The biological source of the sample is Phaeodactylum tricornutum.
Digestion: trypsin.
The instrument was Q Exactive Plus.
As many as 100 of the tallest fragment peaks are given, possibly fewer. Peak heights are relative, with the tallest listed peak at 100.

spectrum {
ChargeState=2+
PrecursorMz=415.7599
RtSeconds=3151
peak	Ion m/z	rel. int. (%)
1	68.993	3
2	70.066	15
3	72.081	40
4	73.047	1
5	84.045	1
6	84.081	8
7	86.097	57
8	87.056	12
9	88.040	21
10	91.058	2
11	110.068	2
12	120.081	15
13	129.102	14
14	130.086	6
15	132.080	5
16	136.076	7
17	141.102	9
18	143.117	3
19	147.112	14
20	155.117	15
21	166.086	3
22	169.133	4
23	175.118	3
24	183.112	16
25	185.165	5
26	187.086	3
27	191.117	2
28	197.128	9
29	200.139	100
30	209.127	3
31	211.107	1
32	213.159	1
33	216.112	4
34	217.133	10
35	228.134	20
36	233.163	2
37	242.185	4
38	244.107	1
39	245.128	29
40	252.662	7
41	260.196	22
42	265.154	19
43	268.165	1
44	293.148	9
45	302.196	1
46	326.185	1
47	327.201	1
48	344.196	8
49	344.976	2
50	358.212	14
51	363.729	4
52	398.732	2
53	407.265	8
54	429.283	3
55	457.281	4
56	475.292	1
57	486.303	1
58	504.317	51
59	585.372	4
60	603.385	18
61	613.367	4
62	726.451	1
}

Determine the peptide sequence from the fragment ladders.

The uncharged mass of the precursor at m/z 415.7599 (2+) is 829.505 Da.

y ladder (C-terminus first), start = water + proton (19.018):
y1 147.112: +128.094 = K
y2 260.196: +113.084 = L/I
y3 407.265: +147.069 = F
y4 504.317: +97.052 = P
y5 603.385: +99.068 = V
Last y ion to whole peptide (MH+): 227.13 = possibly A + R, or L/I + N, or Q + V

b ladder (N-terminus first), start = proton (1.007):
b2 228.134: +227.127 = possibly A + R, or L/I + N, or Q + V
b3 327.201: +99.067 = V

Result: [227.127 Da]VPFLK, incomplete where a mass is shown. Any L could be I.

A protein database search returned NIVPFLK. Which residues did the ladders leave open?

Gap 227.127 -> NI (227.127)
Peptide mass: 829.506 Da (calculated).

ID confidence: firm, 99%
Fragment ions:
70.066,imm(P)
72.081,imm(V)
84.081,imm(K-NH3)
86.097,imm(L/I)
87.056,a1
120.081,imm(F)
129.102,y1-H2O
130.086,y1-NH3
147.112,y1
169.133,internal VP-CO
185.165,internal IV-CO
197.128,internal VP
200.139,a2
211.107,b2-NH3
213.159,internal IV
217.133,internal PF-CO
228.134,b2
242.185,y2-H2O
245.128,internal PF
252.662,y4²⁺
260.196,y2
302.196,y5²⁺
327.201,b3
344.196,internal VPF
358.212,internal PFL
407.265,y3
457.281,internal IVPF
486.303,y4-H2O
504.317,y4
603.385,y5